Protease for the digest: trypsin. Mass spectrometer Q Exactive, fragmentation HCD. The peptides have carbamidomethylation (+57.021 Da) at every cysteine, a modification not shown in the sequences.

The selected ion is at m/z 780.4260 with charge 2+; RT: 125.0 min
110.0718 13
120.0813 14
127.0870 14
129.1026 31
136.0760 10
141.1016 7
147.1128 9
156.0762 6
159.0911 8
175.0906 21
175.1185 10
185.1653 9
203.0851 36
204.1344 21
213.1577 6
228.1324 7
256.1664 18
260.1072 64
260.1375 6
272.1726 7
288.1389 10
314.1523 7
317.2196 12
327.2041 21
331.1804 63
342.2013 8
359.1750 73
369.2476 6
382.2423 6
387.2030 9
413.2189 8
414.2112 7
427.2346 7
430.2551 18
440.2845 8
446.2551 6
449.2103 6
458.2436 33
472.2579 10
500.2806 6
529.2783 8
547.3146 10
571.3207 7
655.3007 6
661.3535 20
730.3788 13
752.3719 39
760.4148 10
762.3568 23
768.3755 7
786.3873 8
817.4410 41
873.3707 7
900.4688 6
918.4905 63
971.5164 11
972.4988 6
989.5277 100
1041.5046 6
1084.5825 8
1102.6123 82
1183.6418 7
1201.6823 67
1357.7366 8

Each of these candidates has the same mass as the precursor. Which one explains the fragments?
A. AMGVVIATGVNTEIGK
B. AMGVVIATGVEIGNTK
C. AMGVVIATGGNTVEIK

A, which is AMGVVIATGVNTEIGK. b and y ions matched in the spectrum: 15 for A, 13 for B and 13 for C.

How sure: firm
Fragment assignments: [(129.1026, "y1-H2O"), (147.1128, "y1"), (175.0906, "a2"), (185.1653, "VI-CO internal"), (203.0851, "b2"), (204.1344, "y2"), (213.1577, "VI internal"), (256.1664, "GVV internal"), (260.1072, "b3"), (288.1389, "MGV internal"), (317.2196, "y3"), (331.1804, "a4"), (359.1750, "b4"), (369.2476, "GVVI internal"), (458.2436, "b5"), (547.3146, "y5"), (661.3535, "y6"), (760.4148, "y7"), (817.4410, "y8"), (918.4905, "y9"), (971.5164, "y10-H2O"), (972.4988, "y10-NH3"), (989.5277, "y10"), (1102.6123, "y11"), (1201.6823, "y12")]